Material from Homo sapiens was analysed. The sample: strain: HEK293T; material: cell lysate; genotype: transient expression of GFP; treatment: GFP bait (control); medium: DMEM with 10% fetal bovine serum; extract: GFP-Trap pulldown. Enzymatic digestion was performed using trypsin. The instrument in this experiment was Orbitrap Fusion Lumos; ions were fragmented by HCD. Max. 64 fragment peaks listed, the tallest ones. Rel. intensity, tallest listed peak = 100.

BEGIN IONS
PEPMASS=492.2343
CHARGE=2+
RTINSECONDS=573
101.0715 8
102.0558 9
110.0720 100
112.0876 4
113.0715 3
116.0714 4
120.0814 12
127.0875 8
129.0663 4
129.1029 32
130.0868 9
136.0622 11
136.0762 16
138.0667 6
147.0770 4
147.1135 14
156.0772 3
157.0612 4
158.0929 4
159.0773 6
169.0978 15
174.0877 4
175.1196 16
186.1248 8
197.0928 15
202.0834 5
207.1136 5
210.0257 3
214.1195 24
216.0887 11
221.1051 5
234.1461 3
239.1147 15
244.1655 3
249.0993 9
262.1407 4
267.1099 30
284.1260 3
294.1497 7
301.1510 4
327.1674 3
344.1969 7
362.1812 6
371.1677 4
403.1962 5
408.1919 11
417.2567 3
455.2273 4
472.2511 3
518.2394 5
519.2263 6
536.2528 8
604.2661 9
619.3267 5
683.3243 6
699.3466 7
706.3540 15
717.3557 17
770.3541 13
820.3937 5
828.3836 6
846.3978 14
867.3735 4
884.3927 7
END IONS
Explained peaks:
147.1135  y1
294.1497  y2
408.1919  y3
536.2528  y4
683.3243  y5
770.3541  y6
884.3927  y7
214.1195  b2
301.1510  b3
129.1029  y1-H2O
130.0868  y1-NH3
344.1969  y3-CH4SO
472.2511  y4-CH4SO
518.2394  y4-H2O
519.2263  y4-NH3
619.3267  y5-CH4SO
706.3540  y6-CH4SO
820.3937  y7-CH4SO
867.3735  y7-NH3
197.0928  b2-NH3
284.1260  b3-NH3
186.1248  a2
101.0715  imm(Q)
120.0814  imm(F)
Likeliest peptide: VNSFQNM[Oxidation]K - 0.99
PTMs: oxidation on M7 | Theoretical neutral mass: 982.4542 Da | Explained intensity: 37% | From protein: YLP motif-containing protein 1 (YLPM1, P49750) | Location: 500-507 | Organism: Homo sapiens